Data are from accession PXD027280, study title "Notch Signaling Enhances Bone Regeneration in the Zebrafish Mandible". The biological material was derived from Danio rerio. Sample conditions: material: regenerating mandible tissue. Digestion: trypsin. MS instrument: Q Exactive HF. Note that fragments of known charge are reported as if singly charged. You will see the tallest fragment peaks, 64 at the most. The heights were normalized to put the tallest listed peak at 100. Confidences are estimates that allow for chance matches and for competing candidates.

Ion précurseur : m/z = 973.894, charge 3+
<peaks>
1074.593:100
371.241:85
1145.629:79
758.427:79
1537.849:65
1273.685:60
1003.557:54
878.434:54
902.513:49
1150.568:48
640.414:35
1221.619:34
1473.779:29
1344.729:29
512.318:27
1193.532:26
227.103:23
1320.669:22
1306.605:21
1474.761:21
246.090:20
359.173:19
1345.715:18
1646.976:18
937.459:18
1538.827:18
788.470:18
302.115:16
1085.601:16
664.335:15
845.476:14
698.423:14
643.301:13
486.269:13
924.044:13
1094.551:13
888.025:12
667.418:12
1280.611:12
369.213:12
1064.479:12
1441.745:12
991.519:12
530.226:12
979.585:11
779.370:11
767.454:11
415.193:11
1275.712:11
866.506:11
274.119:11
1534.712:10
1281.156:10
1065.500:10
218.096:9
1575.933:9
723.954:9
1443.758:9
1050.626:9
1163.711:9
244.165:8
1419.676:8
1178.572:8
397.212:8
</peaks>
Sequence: REILKPEIAIGLLEAQAATGFIVDPVR - 0.99
Modifications: none
Molecular formula: C133H223N35O38
Share of listed intensity explained: 49%
Bonds covered: 18 of 26
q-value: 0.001
Source protein: Plectin isoform X1 (plecb, A0A8M9PDC8)
Position in protein: 5092-5118
Measured neutral mass: 2918.660 Da
Stretches of unproven order: R1-L4, P6-E7, G11-L12, I22-V23, P25-R27
Peak assignments: y3 371.241; y4 486.269; y6 698.423; y7 845.476; y8 902.513; y9 1003.557; y10 1074.593; y11 1145.629; y12 1273.685; y13 1344.729; y14 1473.779; b4 512.318; b5 640.414; b7 866.506; b8 979.585; b9 1050.626; b10 1163.711; b12^2 667.418; b13^2 723.954; b14 1575.933; b14^2 788.470; b15 1646.976; b16^2 888.025; internal-PE 227.103